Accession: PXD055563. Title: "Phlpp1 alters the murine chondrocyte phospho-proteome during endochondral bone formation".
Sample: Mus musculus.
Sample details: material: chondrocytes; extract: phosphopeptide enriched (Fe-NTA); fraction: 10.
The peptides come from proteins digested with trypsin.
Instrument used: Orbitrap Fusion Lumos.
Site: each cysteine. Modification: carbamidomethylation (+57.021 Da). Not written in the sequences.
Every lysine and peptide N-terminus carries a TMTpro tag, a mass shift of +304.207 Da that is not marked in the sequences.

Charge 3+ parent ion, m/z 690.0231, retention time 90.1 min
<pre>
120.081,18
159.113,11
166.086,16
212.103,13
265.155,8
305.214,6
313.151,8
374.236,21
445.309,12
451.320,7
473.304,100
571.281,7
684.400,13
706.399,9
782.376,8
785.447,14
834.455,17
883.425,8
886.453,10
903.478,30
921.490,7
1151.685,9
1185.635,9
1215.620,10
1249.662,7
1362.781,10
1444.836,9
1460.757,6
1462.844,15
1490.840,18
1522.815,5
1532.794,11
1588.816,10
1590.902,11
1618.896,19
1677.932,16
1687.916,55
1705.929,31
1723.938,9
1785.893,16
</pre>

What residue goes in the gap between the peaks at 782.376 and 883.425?
The observed gap, 101.049, agrees with the residue mass of threonine (T), 101.048.

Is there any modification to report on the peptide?
Yes, it carries phosphorylation on S1.

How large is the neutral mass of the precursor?
Evaluating 3 × (m/z − 1.00728) gives 2067.047 Da.

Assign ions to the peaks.
473.304 = b2-H3PO4, 1705.929 = b13-H3PO4, 1618.896 = b12-H3PO4, 120.081 = Imm-F, 1490.840 = b11-H3PO4, 1785.893 = b13-H2O, 166.086 = y1, 785.447 = b5-H3PO4, 684.400 = b4-H3PO4, 212.103 = internal PN, 1362.781 = b10-H3PO4, 1588.816 = b11, 1185.635 = y10, 706.399 = internal PLRPNQ, 1151.685 = b8-H3PO4, 265.155 = y2, 313.151 = internal PNT, 883.425 = b5, 782.376 = b4, 1249.662 = b8, 571.281 = b2, 1460.757 = b10, 305.214 = intact tag

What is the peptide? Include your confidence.
S(ph)VPNTPLRPNQQSVF
Match probability: 0.99

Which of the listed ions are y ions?
y1, y2 and y10.

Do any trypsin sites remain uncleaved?
The peptide contains none.